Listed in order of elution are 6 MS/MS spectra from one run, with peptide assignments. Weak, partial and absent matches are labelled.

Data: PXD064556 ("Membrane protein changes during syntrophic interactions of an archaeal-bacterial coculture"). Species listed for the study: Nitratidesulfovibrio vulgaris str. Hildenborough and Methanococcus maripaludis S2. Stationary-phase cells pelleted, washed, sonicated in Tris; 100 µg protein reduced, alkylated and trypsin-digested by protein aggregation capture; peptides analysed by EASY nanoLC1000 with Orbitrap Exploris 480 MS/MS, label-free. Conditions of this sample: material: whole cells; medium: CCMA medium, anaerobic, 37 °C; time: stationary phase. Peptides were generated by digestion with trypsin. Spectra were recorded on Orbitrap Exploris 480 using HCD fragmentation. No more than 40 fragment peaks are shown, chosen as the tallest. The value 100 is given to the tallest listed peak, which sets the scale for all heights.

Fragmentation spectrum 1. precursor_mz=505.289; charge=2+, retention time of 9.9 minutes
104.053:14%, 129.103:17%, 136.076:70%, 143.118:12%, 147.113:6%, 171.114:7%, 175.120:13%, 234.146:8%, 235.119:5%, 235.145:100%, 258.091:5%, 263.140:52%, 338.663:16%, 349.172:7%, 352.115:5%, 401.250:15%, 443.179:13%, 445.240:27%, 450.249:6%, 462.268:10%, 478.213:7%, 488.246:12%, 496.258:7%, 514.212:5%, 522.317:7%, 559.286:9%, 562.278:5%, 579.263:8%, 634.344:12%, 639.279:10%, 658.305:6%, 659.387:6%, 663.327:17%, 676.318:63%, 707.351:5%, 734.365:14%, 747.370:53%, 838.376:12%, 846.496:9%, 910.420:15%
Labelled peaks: y1 at 147.113, y5 at 634.344, y7 at 846.496, b2 at 263.140, y1-H2O at 129.103, a2 at 235.145, immonium Y at 136.076
Match: YVIEETKK (50%)
Probable second peptide in the scan: VYAPTEDSK, 2+, precursor 505.25. Ions: y2 at 234.146, y3 at 349.172, y4 at 478.213, y5 at 579.263, y6 at 676.318, y8 at 910.420

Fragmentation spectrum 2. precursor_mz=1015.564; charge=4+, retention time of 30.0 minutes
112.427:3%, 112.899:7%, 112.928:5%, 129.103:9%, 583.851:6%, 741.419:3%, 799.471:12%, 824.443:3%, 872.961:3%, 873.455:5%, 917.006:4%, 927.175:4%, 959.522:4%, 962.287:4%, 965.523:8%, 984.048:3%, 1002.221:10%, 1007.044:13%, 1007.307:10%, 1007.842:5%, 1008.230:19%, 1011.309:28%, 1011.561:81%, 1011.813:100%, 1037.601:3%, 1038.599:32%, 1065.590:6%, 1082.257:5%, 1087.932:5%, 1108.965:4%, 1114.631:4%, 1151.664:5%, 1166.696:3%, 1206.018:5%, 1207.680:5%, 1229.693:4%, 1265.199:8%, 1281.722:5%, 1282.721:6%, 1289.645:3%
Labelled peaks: no ion series assigned
Match: no confident match

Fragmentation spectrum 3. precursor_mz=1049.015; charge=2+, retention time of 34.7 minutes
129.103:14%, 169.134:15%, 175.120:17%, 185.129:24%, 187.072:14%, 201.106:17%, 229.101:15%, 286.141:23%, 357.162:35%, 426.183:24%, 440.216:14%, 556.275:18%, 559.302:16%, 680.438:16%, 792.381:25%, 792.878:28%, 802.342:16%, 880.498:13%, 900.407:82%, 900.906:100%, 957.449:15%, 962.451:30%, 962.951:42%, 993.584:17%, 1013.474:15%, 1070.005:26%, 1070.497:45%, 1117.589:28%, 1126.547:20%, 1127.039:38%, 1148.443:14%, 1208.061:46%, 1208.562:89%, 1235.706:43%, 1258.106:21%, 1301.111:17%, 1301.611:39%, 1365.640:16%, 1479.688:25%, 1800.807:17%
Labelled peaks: no ion series assigned
Match: not identified
Some peaks fit a peptide that may have been co-isolated: DAVAQAKPVLLEPMQSVYINTPQDYMGDGMKEINNRR, 4+, precursor 1048.78. Ions: y1 at 175.120, b2 at 187.072, b3 at 286.141, b6 at 556.275, y4 at 559.302, y9 at 1117.589, b12 at 1235.706

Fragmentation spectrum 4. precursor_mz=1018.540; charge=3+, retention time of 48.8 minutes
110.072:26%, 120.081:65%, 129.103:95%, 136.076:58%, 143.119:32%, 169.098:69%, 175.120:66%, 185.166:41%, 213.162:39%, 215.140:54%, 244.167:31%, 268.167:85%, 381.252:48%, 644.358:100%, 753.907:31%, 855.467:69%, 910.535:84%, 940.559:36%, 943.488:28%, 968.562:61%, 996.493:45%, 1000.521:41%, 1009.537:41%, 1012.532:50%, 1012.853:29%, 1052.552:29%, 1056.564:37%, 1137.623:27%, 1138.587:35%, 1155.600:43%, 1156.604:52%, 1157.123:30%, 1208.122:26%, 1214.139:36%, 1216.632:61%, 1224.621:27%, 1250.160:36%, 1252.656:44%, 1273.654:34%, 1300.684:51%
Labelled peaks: no ion series assigned
Match: unidentified

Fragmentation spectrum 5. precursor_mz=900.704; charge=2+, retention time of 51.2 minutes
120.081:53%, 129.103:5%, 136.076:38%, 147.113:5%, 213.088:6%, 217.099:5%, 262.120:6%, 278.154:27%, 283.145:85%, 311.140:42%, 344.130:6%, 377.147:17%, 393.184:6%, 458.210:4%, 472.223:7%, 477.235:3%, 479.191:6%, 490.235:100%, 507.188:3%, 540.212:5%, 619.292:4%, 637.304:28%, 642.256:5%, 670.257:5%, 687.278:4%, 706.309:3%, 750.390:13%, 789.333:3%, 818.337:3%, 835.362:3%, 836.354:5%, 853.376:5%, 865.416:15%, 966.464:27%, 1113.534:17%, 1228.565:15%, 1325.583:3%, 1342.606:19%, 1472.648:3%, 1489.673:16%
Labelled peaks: no ion series assigned
Match: unassigned
Some peaks fit a peptide that may have been co-isolated: FYFNDFTDLFPDMK, 2+, precursor 900.41. Ions: y1 at 147.113, y2 at 278.154, b2 at 311.140, y3 at 393.184, b3 at 458.210, y4 at 490.235, y5 at 637.304, b5 at 687.278, y6 at 750.390, y7 at 865.416, y8 at 966.464, y9 at 1113.534, y11 at 1342.606, y12 at 1489.673

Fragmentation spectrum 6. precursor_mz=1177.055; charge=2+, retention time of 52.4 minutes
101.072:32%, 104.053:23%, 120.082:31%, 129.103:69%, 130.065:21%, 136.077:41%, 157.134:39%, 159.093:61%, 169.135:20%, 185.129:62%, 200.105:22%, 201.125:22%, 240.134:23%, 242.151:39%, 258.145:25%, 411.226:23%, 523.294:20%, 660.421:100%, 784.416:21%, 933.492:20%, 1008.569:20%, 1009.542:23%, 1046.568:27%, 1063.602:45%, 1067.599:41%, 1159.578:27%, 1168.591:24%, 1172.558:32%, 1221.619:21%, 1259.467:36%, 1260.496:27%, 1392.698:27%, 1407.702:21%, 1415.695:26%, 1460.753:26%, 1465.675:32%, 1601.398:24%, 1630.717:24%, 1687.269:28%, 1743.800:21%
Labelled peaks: no ion series assigned
Match: no peptide assigned